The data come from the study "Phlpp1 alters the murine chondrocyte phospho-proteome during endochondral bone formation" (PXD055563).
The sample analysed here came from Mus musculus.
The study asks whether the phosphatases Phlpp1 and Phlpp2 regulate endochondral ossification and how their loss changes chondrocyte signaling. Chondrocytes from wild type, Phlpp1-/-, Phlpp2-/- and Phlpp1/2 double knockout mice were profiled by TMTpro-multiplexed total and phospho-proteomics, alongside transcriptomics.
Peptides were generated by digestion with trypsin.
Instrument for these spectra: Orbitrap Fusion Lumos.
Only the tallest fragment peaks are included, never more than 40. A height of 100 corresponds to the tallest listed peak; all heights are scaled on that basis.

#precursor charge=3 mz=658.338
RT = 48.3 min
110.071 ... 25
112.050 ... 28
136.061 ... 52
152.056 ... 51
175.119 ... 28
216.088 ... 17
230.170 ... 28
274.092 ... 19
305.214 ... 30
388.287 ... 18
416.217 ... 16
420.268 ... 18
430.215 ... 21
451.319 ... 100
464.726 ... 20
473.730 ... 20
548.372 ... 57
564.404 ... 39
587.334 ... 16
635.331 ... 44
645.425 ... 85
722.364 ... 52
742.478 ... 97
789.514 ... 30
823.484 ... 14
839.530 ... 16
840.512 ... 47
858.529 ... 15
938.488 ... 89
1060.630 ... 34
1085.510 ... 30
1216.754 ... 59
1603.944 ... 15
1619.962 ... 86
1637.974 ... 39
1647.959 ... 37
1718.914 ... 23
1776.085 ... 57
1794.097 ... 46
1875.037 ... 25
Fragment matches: 451.32: y1+, 564.40: y2+, 789.51: y4+, 635.33: b3+, 722.36: b4+, 430.22: b5++, 473.73: b6++, 858.53: y5-H3PO4+, 464.73: b6-H2O++, 110.07: imm H, 305.21: tag ion
Leading candidate: (tmtpro)-NTDSHSAS(ph)PQLK(tmtpro), high, 90% / (tmtpro)-NTDSHS(ph)ASPQLK(tmtpro), very low, 10%
The doubt is over which residue is modified.
Theoretical neutral mass: 1971.9912 Da
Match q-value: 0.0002
Protein: DNA topoisomerase 2-binding protein 1 (Topbp1, Q6ZQF0)
Protein positions: 883-894
Precursor neutral mass: 1971.992 Da
Residues whose order the peaks leave open: N1-D3, A7-S8, P9-Q10